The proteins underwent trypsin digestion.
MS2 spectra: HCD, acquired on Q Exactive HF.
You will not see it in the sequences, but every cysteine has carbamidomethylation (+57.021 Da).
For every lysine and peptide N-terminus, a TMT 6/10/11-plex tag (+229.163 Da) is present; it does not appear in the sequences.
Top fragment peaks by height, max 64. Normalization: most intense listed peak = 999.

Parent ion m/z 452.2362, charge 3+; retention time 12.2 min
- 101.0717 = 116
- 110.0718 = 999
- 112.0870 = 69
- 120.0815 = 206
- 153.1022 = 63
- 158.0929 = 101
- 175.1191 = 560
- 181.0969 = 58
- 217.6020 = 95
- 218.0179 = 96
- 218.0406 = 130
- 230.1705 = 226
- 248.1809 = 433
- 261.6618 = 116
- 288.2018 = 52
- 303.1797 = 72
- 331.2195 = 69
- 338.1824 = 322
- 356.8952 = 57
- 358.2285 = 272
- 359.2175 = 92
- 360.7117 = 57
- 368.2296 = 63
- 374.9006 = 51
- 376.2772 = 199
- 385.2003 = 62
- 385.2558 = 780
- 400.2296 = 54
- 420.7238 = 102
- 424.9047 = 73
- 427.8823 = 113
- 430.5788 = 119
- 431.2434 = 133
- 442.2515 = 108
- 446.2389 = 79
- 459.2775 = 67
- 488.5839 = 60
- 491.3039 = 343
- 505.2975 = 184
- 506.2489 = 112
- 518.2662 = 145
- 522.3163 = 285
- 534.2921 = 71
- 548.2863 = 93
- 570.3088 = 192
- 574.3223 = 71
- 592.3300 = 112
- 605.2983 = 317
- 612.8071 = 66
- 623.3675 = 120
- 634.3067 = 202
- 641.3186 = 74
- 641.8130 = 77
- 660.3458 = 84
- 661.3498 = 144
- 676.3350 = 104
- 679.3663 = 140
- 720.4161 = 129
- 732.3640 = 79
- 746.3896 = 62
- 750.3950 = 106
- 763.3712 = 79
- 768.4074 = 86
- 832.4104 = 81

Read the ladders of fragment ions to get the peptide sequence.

In neutral form, the 3+ precursor at m/z 452.2362 has a mass of 1353.687 Da.

y ladder (C-terminus first), start = water + proton (19.018):
y1 175.1191: +156.1013 = R
y2 303.1797: +128.0606 = Q
y3 431.2434: +128.0637 = Q
y4 518.2662: +87.0228 = S
y5 605.2983: +87.0321 = S
y6 676.3350: +71.0367 = A
y7 763.3712: +87.0362 = S
End of the y ladder to MH+: 591.32 = a gap that this step does not resolve

Reading the b ions from the N-terminus, with a proton (1.007) as the start:
b1 358.2285: +357.2212 = Q with the terminal +229.16
b2 505.2975: +147.0690 = F
b3 592.3300: +87.0325 = S
b4 679.3663: +87.0363 = S
b5 750.3950: +71.0287 = A

Peptide matched to the spectrum: QFSSASSQQR, computed mass 1353.684 Da.

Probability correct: 99%
Labelled peaks:
175.1191  y1
605.2983  y5
358.2285  b1
230.1705  intact tag
120.0815  F immonium
505.2975  b2
518.2662  y4
661.3498  b4-H2O
679.3663  b4
431.2434  y3
101.0717  Q immonium
592.3300  b3
750.3950  b5
676.3350  y6
158.0929  y1-NH3
446.2389  parent-H2O^3
763.3712  y7
303.1797  y2
574.3223  b3-H2O
112.0870  R-NH3 immonium